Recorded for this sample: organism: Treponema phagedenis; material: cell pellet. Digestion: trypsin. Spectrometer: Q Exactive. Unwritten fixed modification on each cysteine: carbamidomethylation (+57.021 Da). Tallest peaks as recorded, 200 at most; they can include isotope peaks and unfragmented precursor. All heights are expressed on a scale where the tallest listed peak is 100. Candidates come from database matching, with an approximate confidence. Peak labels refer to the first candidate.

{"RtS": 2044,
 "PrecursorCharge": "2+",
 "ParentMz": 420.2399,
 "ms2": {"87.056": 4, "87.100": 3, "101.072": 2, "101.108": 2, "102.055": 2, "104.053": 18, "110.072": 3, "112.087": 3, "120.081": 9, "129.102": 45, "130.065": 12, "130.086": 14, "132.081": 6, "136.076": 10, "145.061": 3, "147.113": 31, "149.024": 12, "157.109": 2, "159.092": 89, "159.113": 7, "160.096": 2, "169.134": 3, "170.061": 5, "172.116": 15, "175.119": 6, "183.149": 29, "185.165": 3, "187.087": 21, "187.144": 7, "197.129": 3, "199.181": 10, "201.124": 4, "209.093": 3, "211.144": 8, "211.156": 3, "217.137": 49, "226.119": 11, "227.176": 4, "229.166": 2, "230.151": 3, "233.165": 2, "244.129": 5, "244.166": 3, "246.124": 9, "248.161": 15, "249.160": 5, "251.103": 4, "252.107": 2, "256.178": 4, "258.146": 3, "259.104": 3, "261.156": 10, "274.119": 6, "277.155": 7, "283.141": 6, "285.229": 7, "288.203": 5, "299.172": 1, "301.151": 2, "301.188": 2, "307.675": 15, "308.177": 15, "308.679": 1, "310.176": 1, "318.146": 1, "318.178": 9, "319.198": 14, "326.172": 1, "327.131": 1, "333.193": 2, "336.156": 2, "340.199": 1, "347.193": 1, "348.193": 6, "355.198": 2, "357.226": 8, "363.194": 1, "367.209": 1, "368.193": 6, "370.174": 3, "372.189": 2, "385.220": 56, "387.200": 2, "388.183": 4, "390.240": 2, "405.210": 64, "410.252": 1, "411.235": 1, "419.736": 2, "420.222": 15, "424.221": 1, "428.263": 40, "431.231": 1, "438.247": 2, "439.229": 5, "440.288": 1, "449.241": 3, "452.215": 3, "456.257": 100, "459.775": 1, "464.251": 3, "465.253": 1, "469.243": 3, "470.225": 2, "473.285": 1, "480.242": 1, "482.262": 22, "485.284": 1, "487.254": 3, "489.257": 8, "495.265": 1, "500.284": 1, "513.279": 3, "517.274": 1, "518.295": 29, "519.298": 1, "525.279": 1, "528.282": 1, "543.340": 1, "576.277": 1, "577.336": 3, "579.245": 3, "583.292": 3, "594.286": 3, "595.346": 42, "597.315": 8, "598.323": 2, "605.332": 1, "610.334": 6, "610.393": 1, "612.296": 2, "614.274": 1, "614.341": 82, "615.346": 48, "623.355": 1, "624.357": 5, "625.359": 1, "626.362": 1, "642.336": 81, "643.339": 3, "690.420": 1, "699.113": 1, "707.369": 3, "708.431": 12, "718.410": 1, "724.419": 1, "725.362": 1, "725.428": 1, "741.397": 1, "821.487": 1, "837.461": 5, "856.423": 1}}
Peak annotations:
| m/z | ion |
|---|---|
| 147.11 | y1 |
| 248.16 | y2 |
| 319.20 | y3 |
| 482.26 | y4 |
| 595.35 | y5 |
| 708.43 | y6 |
| 129.10 | y1-H2O |
| 130.09 | y1-NH3 |
| 230.15 | y2-H2O |
| 301.19 | y3-H2O |
| 464.25 | y4-H2O |
| 577.34 | y5-H2O |
| 690.42 | y6-H2O |
| 217.14 | a2 |
| 411.24 | prec-H2O++ |
| 101.11 | K immonium |
| 104.05 | M immonium |
| 136.08 | Y immonium |
| 465.25 | y4-H2O 13C |
Call: MIIYATK 99%
Modified residues: none; Theoretical neutral mass: 838.4623 Da; Precursor error: +3.6 ppm; Matched intensity: 21%; Bond coverage: 6 of 6; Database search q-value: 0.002; Order taken from the database: none
Further peaks fit a co-eluting peptide: RVEAWPISGNK (3+, m/z 419.56): b2 256.18, y2 261.16, y3 318.18, b3 385.22, y4 405.21, b4 456.26, y5 518.30, y6 615.35, b5 642.34